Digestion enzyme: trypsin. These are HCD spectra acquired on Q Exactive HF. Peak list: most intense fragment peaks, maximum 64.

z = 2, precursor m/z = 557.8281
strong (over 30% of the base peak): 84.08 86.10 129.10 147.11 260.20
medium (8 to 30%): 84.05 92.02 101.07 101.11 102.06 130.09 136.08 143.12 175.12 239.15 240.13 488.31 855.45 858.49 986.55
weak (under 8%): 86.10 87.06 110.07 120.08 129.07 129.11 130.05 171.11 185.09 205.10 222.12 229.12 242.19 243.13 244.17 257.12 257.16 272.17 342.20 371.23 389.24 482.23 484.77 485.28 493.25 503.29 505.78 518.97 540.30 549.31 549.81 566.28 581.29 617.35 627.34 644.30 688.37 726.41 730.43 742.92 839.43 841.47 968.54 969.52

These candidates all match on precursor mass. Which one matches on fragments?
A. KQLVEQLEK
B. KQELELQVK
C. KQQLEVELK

It is C, KQQLEVELK. b and y ions that find a matching peak: 8 for A, 7 for B and 14 for C.

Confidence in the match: 99%
Matched peaks: 147.11 y1, 260.20 y2, 389.24 y3, 488.31 y4, 617.35 y5, 730.43 y6, 858.49 y7, 986.55 y8, 257.16 b2, 627.34 b5, 726.41 b6, 855.45 b7, 968.54 b8, 484.77 b8 2+, 129.10 y1-H2O, 130.09 y1-NH3, 242.19 y2-H2O, 371.23 y3-H2O, 841.47 y7-NH3, 969.52 y8-NH3, 239.15 b2-H2O, 240.13 b2-NH3, 101.11 a1, 549.31 precursor-NH3 2+, 342.20 internal LEV, 84.05 imm E-H2O, 84.08 imm K-NH3, 86.10 imm L/I, 101.07 imm Q, 102.06 imm E, 549.81 precursor-NH3 2+ isotope